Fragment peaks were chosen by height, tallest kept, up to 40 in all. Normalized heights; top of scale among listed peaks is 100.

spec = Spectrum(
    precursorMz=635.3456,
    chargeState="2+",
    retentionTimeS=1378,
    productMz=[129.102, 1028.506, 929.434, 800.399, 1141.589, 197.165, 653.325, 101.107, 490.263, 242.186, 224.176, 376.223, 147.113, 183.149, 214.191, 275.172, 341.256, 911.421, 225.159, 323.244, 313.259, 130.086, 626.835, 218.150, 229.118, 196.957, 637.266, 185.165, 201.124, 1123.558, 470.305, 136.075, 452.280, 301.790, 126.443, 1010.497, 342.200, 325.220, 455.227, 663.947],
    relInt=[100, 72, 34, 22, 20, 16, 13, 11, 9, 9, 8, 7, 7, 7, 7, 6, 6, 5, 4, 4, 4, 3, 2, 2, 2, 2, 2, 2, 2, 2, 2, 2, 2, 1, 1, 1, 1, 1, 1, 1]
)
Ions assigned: y1 +K = 147.113 | y2 +A = 218.150 | y3 +G = 275.172 | y4 +T = 376.223 | y5 +N = 490.263 | y6 +Y = 653.325 | y7 +F = 800.399 | y8 +E = 929.434 | y9 +V = 1028.506 | y10 +I = 1141.589 | b2 +KI = 242.186 | b3 +V = 341.256 | y1-H2O = 129.102 | y1-NH3 = 130.086 | y2-NH3 = 201.124 | y8-H2O = 911.421 | y9-H2O = 1010.497 | b2-H2O = 224.176 | b2-NH3 = 225.159 | b3-H2O = 323.244 | a1 = 101.107 | a2 = 214.191 | a3 = 313.259 | parent-NH3++ = 626.835 | internal-VE = 229.118 | internal-IVE = 342.200 | Imm-Y = 136.075
Ranking:
#1 KIVEFYNTGAK - 0.99
Elemental formula: C59H92N14O17; Monoisotopic mass: 1268.6765 Da; Error: +0.1 ppm; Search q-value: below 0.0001; Taxon: Sordaria macrospora; Measured neutral mass: 1268.677 Da

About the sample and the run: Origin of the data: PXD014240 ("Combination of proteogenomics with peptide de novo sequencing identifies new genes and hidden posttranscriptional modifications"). Derived from Sordaria macrospora. Sample details: strain: R19027 (wild type); genotype: wild type; genome: PRJNA391581; material: mycelium; time: 7 days; medium: BMM liquid medium; method: trypsin digestion, pH 8. Proteolysis: trypsin.